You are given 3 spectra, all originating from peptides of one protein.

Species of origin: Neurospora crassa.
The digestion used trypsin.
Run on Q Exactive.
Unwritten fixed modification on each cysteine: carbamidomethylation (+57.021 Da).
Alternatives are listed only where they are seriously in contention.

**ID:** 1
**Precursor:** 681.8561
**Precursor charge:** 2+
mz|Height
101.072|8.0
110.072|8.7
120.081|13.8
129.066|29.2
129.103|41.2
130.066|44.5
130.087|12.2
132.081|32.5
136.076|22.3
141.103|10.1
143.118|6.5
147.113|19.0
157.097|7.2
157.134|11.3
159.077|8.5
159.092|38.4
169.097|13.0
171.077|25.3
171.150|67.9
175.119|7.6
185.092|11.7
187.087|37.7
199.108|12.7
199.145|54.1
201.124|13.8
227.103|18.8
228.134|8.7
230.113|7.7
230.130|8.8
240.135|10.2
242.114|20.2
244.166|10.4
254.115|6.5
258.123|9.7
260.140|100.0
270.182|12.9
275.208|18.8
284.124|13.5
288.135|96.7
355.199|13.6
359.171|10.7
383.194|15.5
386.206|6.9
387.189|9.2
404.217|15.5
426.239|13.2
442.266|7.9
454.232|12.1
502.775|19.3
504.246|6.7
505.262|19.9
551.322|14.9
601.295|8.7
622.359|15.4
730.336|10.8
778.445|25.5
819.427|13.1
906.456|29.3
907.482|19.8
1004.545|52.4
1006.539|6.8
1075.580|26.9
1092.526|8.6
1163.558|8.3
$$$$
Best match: TWAPEGVAFEKK
Estimated confidence: 0.99
Not ruled out: n/a
Labelled peaks:
m/z 120.081: imm(F)
m/z 129.103: y1-H2O
m/z 130.087: y1-NH3
m/z 147.113: y1
m/z 159.092: imm(W)
m/z 228.134: int. GVA
m/z 260.140: a2
m/z 275.208: y2
m/z 284.124: int. PEG
m/z 288.135: b2
m/z 359.171: b3
m/z 383.194: int. PEGV
m/z 454.232: int. PEGVA
m/z 502.775: y9 2+
m/z 551.322: y4
m/z 601.295: int. PEGVAF
m/z 622.359: y5
m/z 778.445: y7
m/z 907.482: y8
m/z 1004.545: y9
m/z 1075.580: y10

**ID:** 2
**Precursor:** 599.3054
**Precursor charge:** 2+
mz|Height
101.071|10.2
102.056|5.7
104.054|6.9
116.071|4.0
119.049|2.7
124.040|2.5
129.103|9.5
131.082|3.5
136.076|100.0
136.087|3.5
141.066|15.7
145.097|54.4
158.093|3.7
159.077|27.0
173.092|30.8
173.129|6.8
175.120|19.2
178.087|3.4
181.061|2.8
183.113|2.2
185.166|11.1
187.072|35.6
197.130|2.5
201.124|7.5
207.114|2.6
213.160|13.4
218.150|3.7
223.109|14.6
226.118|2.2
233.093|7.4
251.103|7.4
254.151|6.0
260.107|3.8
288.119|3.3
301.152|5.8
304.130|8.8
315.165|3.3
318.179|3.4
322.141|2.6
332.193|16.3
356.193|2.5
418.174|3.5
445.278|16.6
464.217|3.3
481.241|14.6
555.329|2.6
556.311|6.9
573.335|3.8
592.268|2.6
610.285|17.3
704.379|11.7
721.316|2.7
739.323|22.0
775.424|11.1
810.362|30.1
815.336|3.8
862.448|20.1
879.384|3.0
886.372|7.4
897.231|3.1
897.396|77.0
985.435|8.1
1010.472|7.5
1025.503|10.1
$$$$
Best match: TAYSAMQLNAK
Estimated confidence: 0.90
Not ruled out: n/a
Labelled peaks:
m/z 101.071: imm(Q)
m/z 104.054: imm(M)
m/z 129.103: y1-H2O
m/z 136.076: imm(Y)
m/z 145.097: a2
m/z 173.092: b2
m/z 201.124: y2-NH3
m/z 218.150: y2
m/z 304.130: int. AYS-H2O
m/z 315.165: y3-NH3
m/z 322.141: int. AYS
m/z 332.193: y3
m/z 356.193: int. QLN
m/z 418.174: int. SAMQ
m/z 445.278: y4
m/z 556.311: y5-NH3
m/z 573.335: y5
m/z 704.379: y6
m/z 775.424: y7
m/z 862.448: y8
m/z 1025.503: y9

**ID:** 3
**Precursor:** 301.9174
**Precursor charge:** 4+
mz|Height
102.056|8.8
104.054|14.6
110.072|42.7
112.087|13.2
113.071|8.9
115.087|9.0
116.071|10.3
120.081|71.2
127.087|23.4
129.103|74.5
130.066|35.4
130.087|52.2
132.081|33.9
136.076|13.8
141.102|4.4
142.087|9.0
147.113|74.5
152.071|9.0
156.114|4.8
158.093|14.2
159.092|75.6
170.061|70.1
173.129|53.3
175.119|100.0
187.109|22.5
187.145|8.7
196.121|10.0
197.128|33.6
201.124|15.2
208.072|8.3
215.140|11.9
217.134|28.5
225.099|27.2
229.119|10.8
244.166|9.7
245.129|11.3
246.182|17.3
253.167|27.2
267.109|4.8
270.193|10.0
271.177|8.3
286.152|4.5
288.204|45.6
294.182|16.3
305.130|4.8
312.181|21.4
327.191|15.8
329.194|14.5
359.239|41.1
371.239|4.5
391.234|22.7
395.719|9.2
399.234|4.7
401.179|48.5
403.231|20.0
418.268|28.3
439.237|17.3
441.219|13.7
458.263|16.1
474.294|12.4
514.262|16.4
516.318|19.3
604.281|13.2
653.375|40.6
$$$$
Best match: DVLSHHEVLR
Estimated confidence: 0.99
Not ruled out: n/a
Labelled peaks:
m/z 102.056: imm(E)
m/z 110.072: imm(H)
m/z 112.087: imm(R-NH3)
m/z 158.093: y1-NH3
m/z 175.119: y1
m/z 187.109: a2
m/z 270.193: y2-H2O
m/z 271.177: y2-NH3
m/z 288.204: y2
m/z 327.191: y5 2+
m/z 395.719: y6 2+
m/z 439.237: y7 2+
m/z 516.318: y4
m/z 653.375: y5

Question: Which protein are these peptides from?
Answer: Serine--tRNA ligase, cytoplasmic (NCU01443, Q7RWF9).

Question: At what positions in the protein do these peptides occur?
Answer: TAYSAMQLNAK (45-55), TWAPEGVAFEKK (130-141), DVLSHHEVLR (142-151).

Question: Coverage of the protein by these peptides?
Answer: 7% of the protein: 33 of 465 residues.